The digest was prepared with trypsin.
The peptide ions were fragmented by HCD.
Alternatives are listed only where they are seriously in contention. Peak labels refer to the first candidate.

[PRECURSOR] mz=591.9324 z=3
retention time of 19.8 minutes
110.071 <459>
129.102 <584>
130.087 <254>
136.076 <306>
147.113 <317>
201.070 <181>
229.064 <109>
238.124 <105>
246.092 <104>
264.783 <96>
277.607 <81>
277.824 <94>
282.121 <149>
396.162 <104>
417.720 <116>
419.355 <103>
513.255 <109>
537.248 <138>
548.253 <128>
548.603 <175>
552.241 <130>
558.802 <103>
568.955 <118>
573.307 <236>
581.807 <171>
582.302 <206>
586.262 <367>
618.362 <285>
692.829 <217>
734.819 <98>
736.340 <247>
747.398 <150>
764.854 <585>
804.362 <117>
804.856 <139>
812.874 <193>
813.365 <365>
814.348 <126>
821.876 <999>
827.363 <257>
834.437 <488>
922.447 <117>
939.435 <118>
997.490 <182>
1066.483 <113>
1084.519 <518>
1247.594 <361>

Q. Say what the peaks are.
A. 147.113 is y1 +K | 618.362 is y5 | 747.398 is y6 +E | 834.437 is y7 +S | 417.720 is y7++ | 997.490 is y8 +Y | 1084.519 is y9 +S | 1247.594 is y10 +Y | 692.829 is y11++ +H | 736.340 is y12++ +S | 764.854 is y13++ +G | 821.876 is y14++ +N | 548.253 is y14+++ | 246.092 is b2 +MN | 814.348 is b14++ | 129.102 is y1-H2O | 130.087 is y1-NH3 | 812.874 is y14-H2O++ | 813.365 is y14-NH3++ | 229.064 is b2-NH3 | 586.262 is prec-NH3+++ | 282.121 is int. GSH | 396.162 is int. NGSH | 110.071 is imm(H) | 136.076 is imm(Y)

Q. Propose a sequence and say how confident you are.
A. MNGSHYSYSESRVEK (confidence 99%)